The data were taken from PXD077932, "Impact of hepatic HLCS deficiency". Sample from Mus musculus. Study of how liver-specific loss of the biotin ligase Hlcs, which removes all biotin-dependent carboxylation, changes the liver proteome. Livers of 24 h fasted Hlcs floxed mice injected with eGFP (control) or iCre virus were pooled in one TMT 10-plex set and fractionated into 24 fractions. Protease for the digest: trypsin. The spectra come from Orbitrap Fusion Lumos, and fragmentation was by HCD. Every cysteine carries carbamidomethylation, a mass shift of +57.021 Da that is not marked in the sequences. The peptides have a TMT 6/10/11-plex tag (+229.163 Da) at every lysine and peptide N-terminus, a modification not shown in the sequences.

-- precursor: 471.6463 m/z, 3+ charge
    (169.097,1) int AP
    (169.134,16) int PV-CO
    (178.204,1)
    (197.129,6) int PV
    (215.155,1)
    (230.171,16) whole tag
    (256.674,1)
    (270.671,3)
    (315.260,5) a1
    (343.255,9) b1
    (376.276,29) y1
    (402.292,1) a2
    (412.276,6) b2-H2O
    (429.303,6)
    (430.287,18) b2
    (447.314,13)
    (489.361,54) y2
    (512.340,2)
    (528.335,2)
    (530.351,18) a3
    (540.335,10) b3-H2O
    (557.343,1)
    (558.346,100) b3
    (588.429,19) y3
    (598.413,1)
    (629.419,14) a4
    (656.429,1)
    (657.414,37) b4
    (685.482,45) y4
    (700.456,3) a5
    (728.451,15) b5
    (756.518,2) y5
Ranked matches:
  LSQVAPVLK | 0.99
Molecular formula: C60[13C]8H119N13[15N]2O16
Theoretical neutral mass: 1411.9168 Da
Error: +0.2 ppm
Matched intensity: 93%
Backbone bonds with an ion: 8 of 8
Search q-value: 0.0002
Protein: Cysteine sulfinic acid decarboxylase (Csad, Q9DBE0)
Residues: 434-442
Residues the ladder does not order: none